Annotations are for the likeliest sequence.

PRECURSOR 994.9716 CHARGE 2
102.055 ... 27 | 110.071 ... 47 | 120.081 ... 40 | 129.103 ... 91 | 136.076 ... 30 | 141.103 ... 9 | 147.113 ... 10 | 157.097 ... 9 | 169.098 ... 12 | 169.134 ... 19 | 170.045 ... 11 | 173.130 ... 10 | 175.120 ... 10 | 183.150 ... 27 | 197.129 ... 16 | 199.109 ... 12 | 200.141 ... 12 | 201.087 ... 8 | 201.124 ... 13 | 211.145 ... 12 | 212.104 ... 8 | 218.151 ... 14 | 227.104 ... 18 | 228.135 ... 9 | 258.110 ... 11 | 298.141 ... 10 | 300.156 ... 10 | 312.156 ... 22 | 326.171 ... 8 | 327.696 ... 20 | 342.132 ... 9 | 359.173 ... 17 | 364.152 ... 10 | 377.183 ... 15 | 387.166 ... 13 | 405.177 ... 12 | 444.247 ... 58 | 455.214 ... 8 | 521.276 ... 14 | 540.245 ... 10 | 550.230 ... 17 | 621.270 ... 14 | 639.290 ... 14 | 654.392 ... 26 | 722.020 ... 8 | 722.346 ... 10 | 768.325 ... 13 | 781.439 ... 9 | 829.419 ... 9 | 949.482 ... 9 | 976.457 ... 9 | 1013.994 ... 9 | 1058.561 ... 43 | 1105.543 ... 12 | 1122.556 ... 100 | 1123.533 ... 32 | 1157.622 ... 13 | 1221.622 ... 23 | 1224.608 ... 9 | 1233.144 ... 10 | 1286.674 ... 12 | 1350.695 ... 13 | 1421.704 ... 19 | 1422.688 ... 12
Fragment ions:
- 147.113: y1 +K
- 521.276: y4 +NLM[Oxidation]
- 781.439: y6 +LF
- 1122.556: y9 +PED
- 1221.622: y10 +V
- 1421.704: y12 +AE
- 201.087: b2 +EA
- 258.110: b3 +G
- 405.177: b4 +F
- 639.290: b6 +YA
- 768.325: b7 +E
- 129.103: y1-H2O
- 1058.561: y9-CH4SO
- 1105.543: y9-NH3
- 1157.622: y10-CH4SO
- 1286.674: y11-CH4SO
- 387.166: b4-H2O
- 550.230: b5-H2O
- 621.270: b6-H2O
- 102.055: a1
- 377.183: a4
- 300.156: internal AEV
- 326.171: internal EVP
- 342.132: internal PED
- 364.152: internal YAE
- 455.214: internal EVPE
- 120.081: Imm-F
- 136.076: Imm-Y
First choice: EAGFYAEVPEDLFNLM[Oxidation]K (confidence 99%)
Calculated mass: 1987.9237 Da

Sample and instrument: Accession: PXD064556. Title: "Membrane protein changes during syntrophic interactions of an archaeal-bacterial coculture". The study's record names Nitratidesulfovibrio vulgaris str. Hildenborough and Methanococcus maripaludis S2. The proteins were cleaved with trypsin. Instrument: Orbitrap Exploris 480, HCD.